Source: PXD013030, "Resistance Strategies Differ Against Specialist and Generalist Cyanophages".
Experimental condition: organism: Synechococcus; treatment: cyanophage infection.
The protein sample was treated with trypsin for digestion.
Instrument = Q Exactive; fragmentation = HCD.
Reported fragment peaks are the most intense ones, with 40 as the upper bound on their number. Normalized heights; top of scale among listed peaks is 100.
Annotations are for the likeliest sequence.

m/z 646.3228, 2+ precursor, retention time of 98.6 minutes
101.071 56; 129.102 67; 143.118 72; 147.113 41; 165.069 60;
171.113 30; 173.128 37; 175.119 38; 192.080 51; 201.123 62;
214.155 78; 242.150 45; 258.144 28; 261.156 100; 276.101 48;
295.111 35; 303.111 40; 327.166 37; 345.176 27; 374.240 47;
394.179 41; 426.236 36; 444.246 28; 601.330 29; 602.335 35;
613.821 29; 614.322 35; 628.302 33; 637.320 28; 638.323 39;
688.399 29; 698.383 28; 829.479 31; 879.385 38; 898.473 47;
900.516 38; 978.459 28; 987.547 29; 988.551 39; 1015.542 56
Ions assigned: 101.07 = Q immonium | 175.12 = y1 | 295.11 = b2 | 394.18 = b3 | 637.32 = prec-18^2 | 898.47 = y9
Plausible peptides:
- M(ox)FVAADVPAQAR (0.90)
Modifications: oxidation on M1
Monoisotopic mass: 1290.6391 Da
Intensity explained: 14%
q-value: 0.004
Observed mass: 1290.631 Da
Residues the ladder does not order: M1-F2, A4-A11